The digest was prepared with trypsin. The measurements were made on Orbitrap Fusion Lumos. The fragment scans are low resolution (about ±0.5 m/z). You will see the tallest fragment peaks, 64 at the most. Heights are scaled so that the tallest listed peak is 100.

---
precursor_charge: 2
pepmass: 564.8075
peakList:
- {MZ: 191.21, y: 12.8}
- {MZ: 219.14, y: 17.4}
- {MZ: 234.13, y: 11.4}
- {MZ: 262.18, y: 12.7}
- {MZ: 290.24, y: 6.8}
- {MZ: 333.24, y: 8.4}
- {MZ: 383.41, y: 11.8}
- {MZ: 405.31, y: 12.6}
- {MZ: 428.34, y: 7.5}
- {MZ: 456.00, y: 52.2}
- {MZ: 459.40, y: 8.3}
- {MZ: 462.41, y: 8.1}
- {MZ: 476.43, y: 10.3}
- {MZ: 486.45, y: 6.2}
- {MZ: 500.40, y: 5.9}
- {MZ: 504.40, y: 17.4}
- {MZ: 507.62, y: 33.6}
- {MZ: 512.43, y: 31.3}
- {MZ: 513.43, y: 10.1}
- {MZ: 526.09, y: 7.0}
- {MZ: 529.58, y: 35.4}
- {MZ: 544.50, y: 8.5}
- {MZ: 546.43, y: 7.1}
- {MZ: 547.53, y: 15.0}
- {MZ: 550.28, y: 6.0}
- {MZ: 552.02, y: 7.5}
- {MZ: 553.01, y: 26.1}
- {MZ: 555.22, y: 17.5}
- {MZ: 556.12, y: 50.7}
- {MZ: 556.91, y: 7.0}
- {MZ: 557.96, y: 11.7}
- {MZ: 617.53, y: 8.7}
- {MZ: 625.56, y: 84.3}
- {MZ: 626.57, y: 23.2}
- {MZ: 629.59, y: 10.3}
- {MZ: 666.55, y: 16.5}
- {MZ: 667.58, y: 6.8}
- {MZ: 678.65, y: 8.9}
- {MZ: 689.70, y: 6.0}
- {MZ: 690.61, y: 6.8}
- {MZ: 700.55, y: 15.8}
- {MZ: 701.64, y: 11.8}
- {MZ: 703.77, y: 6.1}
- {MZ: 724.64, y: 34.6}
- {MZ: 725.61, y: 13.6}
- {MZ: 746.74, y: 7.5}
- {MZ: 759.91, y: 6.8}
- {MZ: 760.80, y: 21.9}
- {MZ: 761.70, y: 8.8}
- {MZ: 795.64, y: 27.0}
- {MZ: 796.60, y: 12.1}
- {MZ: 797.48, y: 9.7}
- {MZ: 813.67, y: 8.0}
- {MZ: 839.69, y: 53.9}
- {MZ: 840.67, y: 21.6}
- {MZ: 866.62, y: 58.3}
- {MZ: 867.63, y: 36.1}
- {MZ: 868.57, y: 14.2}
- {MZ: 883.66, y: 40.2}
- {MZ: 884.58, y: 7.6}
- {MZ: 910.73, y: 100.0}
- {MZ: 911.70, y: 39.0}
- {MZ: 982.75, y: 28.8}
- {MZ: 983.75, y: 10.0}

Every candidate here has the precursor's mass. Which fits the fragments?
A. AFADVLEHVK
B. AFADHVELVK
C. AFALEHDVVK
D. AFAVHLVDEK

A, i.e. AFADVLEHVK.

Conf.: 0.99
Fragment assignments: 191.21 [a2], 290.24 [b3], 383.41 [y3], 405.31 [b4], 456.00 [y8++], 476.43 [a5], 486.45 [b5-H2O], 504.40 [b5], 512.43 [y4], 513.43 [y4 isotope], 529.58 [y9++], 556.12 [precursor-H2O++], 617.53 [b6], 625.56 [y5], 626.57 [y5 isotope], 724.64 [y6], 725.61 [y6 isotope], 746.74 [b7], 839.69 [y7], 840.67 [y7 isotope], 883.66 [b8], 884.58 [b8 isotope], 910.73 [y8], 911.70 [y8 isotope], 982.75 [b9], 983.75 [b9 isotope]